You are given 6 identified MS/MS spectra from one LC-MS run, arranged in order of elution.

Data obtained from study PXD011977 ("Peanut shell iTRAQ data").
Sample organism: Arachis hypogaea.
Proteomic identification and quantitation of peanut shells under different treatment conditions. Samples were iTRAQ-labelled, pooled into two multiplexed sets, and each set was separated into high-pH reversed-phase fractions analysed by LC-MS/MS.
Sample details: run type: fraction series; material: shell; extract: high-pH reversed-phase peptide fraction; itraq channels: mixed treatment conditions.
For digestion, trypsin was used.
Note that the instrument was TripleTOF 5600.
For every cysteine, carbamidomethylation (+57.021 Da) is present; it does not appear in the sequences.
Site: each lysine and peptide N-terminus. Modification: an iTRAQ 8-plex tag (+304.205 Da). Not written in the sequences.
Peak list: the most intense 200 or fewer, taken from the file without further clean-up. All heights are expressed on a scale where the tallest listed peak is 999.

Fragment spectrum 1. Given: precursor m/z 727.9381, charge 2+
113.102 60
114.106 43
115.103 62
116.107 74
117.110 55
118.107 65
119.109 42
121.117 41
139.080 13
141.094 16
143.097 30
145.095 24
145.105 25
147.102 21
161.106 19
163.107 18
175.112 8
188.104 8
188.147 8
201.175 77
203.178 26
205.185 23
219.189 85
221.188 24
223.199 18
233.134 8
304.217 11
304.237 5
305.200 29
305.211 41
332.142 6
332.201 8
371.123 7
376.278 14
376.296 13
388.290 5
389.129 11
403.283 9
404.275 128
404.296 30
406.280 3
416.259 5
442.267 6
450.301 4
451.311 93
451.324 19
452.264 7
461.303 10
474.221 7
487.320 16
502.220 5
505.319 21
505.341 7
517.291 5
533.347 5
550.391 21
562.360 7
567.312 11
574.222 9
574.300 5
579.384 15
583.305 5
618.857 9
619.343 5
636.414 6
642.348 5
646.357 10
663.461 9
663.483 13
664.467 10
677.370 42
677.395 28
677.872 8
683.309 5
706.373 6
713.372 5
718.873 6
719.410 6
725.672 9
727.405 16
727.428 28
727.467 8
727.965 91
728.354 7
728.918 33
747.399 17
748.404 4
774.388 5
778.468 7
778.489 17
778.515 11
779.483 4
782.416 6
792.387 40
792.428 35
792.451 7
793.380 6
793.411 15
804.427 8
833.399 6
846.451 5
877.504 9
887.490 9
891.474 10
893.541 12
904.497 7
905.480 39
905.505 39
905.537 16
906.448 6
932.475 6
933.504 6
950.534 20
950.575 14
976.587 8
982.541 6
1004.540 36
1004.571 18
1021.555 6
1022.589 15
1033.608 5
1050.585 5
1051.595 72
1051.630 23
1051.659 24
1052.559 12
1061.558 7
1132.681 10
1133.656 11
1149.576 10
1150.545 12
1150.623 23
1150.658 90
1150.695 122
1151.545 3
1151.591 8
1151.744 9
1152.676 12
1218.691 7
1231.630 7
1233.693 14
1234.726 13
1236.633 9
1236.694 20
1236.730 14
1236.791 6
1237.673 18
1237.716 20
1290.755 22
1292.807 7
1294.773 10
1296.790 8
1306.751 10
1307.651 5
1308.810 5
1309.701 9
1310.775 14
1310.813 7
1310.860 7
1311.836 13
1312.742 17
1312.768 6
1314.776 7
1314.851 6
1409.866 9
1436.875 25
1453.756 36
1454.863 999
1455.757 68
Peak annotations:
451.32 → y1 +K
550.39 → y2 +V
663.48 → y3 +L
778.49 → y4 +D
893.54 → y5 +D
950.53 → y6 +G
1051.60 → y7 +T
404.28 → b1 +V
505.32 → b2 +T
677.37 → b4 +GD
792.39 → b5 +D
905.48 → b6 +L
1004.57 → b7 +V
933.50 → y6-NH3
517.29 → y7-H2O++
487.32 → b2-H2O
774.39 → b5-H2O
887.49 → b6-H2O
376.28 → a1
719.41 → precursor-NH3++
1454.86 → precursor
305.21 → cleaved tag
113.10 → tag reporter
114.11 → tag reporter
115.10 → tag reporter
116.11 → tag reporter
117.11 → tag reporter
118.11 → tag reporter
119.11 → tag reporter
121.12 → tag reporter
ID: VTGDDLVK
Reliability: 90%

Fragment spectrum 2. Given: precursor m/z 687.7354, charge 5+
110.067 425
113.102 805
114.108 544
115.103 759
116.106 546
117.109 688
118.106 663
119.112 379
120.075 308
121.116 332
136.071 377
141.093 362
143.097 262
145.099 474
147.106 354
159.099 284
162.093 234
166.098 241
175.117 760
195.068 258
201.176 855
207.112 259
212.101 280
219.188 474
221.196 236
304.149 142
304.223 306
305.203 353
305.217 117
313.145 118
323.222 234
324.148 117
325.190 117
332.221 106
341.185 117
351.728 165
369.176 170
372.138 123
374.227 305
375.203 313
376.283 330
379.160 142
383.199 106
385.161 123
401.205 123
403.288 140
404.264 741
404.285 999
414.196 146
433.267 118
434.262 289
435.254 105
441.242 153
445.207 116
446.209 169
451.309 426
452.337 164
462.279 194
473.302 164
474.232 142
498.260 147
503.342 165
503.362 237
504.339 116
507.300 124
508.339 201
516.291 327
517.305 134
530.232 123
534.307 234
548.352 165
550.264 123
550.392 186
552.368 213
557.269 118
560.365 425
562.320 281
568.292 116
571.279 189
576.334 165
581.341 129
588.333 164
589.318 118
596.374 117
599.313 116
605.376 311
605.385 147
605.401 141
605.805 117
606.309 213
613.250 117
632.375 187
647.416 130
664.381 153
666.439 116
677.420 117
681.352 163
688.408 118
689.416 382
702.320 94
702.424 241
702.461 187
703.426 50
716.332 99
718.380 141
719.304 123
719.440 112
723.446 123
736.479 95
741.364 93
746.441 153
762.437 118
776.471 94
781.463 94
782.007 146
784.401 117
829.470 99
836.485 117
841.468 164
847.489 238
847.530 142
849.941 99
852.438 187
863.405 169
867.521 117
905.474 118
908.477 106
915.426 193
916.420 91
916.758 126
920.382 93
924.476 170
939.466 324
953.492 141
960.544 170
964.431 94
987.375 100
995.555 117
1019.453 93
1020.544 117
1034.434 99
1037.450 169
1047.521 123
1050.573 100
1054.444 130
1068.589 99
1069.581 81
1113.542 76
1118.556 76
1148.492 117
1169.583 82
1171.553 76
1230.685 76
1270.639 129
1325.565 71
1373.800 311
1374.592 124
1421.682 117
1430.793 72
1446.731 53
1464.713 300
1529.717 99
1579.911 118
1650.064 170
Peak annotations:
175.12 → y1 +R
375.20 → y3 +AE
852.44 → y7
939.47 → y8 +S
605.81 → y10++ +RD
741.36 → y12++ +RD
863.41 → y21+++
404.29 → b1 +V
503.34 → b2 +V
560.37 → b3 +G
689.42 → b4 +E
847.49 → b6 +TG
571.28 → y5-NH3
1037.45 → y9-NH3
1464.71 → y12-NH3
829.47 → b6-H2O
376.28 → a1
305.22 → cleaved tag
113.10 → tag reporter
114.11 → tag reporter
115.10 → tag reporter
116.11 → tag reporter
117.11 → tag reporter
118.11 → tag reporter
119.11 → tag reporter
121.12 → tag reporter
ID: VVGETGLNQENTEYDRDRDSYTNVAER
Reliability: 90%

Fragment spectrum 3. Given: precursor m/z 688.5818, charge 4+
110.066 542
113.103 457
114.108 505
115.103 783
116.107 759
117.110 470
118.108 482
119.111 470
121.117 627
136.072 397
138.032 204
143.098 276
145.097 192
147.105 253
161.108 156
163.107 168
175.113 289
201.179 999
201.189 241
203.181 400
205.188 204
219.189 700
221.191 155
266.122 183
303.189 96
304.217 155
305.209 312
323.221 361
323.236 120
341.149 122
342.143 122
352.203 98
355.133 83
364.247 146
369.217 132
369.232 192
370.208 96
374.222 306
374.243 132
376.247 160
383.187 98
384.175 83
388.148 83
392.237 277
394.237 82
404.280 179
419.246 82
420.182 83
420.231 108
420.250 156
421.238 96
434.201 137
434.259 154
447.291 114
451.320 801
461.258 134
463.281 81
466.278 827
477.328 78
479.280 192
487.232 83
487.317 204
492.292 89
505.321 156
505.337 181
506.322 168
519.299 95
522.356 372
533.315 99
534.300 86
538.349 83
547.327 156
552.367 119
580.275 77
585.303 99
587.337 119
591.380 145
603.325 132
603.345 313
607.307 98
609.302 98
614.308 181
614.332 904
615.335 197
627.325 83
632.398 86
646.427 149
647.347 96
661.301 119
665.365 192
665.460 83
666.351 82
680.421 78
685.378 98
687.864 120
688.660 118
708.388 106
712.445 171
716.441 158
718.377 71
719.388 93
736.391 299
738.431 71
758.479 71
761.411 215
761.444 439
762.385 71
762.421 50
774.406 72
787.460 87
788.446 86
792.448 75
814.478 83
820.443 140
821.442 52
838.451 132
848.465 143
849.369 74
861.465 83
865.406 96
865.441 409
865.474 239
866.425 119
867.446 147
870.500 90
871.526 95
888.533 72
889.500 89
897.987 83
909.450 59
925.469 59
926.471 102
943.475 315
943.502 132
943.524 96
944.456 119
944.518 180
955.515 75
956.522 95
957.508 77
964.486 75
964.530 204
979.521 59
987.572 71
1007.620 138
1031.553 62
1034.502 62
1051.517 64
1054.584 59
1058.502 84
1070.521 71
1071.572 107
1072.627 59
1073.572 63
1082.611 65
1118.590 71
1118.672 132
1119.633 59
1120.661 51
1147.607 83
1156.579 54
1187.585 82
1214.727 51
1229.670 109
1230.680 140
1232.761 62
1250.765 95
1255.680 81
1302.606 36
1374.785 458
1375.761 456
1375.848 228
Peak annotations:
369.22 → y3 +PPR
466.28 → y4 +P
603.35 → y5 +H
718.38 → y6 +D
943.48 → y8 +PQ
1058.50 → y9 +D
392.24 → b1 +S
479.28 → b2 +S
665.37 → b3 +W
736.39 → b4 +A
865.44 → b5 +E
352.20 → y3-NH3
925.47 → y8-H2O
461.26 → b2-H2O
647.35 → b3-H2O
364.25 → a1
113.10 → tag reporter
114.11 → tag reporter
115.10 → tag reporter
116.11 → tag reporter
117.11 → tag reporter
118.11 → tag reporter
119.11 → tag reporter
121.12 → tag reporter
ID: SSWAEVVSGDQDQDPQDHPPPR
Reliability: 90%

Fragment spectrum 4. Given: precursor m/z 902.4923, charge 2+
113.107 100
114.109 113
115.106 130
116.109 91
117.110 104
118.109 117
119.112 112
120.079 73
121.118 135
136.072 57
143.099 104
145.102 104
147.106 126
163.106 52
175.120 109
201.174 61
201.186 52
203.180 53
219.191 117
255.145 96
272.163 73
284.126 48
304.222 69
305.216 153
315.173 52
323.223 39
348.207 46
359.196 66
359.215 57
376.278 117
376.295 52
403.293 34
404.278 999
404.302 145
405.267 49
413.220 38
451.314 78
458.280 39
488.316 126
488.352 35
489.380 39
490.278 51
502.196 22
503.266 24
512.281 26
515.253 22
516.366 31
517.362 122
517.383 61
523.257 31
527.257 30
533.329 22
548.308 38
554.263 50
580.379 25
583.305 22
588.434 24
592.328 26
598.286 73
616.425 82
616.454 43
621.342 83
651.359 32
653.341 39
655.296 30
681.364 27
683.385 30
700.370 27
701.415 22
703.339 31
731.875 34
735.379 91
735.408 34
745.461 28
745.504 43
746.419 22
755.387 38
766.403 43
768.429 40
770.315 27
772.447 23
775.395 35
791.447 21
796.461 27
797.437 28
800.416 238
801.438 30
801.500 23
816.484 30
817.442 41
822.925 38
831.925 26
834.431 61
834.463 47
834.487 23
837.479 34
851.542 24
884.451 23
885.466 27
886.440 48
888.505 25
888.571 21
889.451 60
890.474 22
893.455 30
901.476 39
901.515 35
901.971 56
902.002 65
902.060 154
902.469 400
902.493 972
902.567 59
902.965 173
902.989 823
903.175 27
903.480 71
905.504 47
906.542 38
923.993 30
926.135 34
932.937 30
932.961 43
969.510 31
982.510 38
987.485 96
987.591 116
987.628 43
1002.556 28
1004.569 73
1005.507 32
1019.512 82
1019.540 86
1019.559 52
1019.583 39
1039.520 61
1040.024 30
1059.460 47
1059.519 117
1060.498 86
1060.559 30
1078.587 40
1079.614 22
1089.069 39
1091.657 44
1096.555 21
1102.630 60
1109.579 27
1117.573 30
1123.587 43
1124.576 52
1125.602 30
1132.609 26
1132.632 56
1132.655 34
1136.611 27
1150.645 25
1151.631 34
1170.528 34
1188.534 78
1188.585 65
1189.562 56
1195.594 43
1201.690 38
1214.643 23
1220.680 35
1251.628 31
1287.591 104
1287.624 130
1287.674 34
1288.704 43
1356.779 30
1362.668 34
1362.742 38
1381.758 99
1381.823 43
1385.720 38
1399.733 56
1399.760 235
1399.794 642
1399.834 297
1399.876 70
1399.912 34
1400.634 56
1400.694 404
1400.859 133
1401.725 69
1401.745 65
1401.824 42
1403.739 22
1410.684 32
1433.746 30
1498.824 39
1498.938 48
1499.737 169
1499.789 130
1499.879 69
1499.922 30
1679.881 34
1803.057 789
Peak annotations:
175.12 → y1 +R
490.28 → y4 +AFP
653.34 → y5 +Y
800.42 → y6 +F
1188.53 → y10
1287.59 → y11 +V
1400.69 → y12 +L
404.28 → b1 +V
517.36 → b2 +L
616.43 → b3 +V
1004.57 → b7
1151.63 → b8 +F
1385.72 → b10 +YA
255.15 → y2-NH3
1170.53 → y10-H2O
489.38 → a2
588.43 → a3
113.11 → tag reporter
114.11 → tag reporter
115.11 → tag reporter
116.11 → tag reporter
117.11 → tag reporter
118.11 → tag reporter
119.11 → tag reporter
121.12 → tag reporter
ID: VLVEGSDFYAFPR
Reliability: 99%

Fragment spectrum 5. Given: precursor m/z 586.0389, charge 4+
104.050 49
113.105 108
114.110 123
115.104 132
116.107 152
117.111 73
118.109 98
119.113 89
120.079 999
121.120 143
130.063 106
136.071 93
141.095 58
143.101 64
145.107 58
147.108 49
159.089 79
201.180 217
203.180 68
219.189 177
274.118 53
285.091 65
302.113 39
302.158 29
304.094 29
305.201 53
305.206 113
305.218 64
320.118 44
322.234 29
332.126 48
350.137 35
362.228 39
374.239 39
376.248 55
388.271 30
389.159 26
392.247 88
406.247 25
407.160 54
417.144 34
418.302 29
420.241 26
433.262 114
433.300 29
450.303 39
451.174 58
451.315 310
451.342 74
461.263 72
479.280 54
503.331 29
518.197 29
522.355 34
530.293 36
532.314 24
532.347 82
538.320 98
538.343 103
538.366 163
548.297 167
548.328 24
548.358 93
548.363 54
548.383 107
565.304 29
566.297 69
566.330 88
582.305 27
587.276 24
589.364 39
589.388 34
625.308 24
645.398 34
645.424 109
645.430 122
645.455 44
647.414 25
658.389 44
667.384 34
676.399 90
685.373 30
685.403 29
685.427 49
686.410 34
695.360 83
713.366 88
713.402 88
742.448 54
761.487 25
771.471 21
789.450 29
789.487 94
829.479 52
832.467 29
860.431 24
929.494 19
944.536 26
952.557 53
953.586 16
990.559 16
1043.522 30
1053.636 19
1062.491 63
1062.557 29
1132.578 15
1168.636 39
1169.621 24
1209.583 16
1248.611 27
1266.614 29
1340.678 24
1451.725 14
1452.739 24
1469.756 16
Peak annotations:
451.32 → y1 +K
538.34 → y2 +S
685.43 → y3 +F
742.45 → y4 +G
829.48 → y5 +S
1132.58 → y8 +GMD
392.25 → b1 +S
479.28 → b2 +S
713.37 → b4 +SF
860.43 → b5 +F
1062.49 → b7 +SD
1209.58 → b8 +F
1266.61 → b9 +G
461.26 → b2-H2O
548.30 → b3-H2O
695.36 → b4-H2O
1248.61 → b9-H2O
538.32 → a3
332.13 → internal FSD-H2O
350.14 → internal FSD
407.16 → internal SDFG
104.05 → immonium M
113.11 → tag reporter
114.11 → tag reporter
115.10 → tag reporter
116.11 → tag reporter
117.11 → tag reporter
118.11 → tag reporter
119.11 → tag reporter
121.12 → tag reporter
ID: SSSFFSDFGMDSGFSK
Reliability: 99%
Probable co-eluting peptide: QVGSLYTDWDLLPPK [z=4] - b2 532.35, b3 589.36, y3 645.43, b4 676.40, b5 789.49

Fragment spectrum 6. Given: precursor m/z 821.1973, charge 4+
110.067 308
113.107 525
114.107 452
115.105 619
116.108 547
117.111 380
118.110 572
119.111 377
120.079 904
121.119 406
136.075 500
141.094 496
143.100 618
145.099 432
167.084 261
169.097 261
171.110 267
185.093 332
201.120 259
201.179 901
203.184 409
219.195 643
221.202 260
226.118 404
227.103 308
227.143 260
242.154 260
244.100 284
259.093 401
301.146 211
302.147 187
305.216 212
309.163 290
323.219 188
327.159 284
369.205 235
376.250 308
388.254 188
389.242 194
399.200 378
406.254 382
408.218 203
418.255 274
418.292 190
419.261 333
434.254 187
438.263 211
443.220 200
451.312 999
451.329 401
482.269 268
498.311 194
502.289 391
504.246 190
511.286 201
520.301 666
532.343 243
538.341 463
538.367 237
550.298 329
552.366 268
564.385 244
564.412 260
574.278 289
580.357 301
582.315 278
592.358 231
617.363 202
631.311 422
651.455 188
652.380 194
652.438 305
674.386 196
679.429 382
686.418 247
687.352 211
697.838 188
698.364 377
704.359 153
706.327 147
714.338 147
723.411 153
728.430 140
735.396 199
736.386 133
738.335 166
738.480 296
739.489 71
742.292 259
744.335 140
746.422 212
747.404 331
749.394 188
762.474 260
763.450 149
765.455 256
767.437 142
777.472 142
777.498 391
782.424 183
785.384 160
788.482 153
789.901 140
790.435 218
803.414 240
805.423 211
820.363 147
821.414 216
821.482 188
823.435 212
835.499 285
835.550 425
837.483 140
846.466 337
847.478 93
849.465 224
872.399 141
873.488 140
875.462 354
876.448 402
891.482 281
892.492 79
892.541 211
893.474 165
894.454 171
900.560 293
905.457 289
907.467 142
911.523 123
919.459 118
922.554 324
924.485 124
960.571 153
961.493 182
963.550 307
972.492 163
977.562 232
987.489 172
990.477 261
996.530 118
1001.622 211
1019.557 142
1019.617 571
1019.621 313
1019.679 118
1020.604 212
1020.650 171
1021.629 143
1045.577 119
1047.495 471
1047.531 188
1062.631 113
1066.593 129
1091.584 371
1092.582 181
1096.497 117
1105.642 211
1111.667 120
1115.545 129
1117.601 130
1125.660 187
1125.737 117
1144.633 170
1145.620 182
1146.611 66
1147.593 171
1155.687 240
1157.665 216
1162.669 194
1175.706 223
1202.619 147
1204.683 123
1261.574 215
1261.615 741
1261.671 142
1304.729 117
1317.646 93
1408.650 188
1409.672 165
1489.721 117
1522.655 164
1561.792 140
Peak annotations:
451.31 → y1 +K
538.34 → y2 +S
738.48 → y4 +SL
418.26 → y5++ +P
922.55 → y6 +S
1019.62 → y7 +P
1175.71 → y9 +GV
406.25 → b1 +T
520.30 → b2 +N
617.36 → b3 +P
990.48 → b6 +EED
1047.50 → b7 +G
1261.57 → b9 +VD
1408.65 → b10 +F
1157.67 → y9-H2O
502.29 → b2-H2O
1489.72 → b11-H2O
305.22 → cleaved tag
113.11 → tag reporter
114.11 → tag reporter
115.11 → tag reporter
116.11 → tag reporter
117.11 → tag reporter
118.11 → tag reporter
119.11 → tag reporter
121.12 → tag reporter
739.49 → y4 M+1
ID: TNPEEDGVDFVAATTAALGVPSPSLSK
Reliability: 99%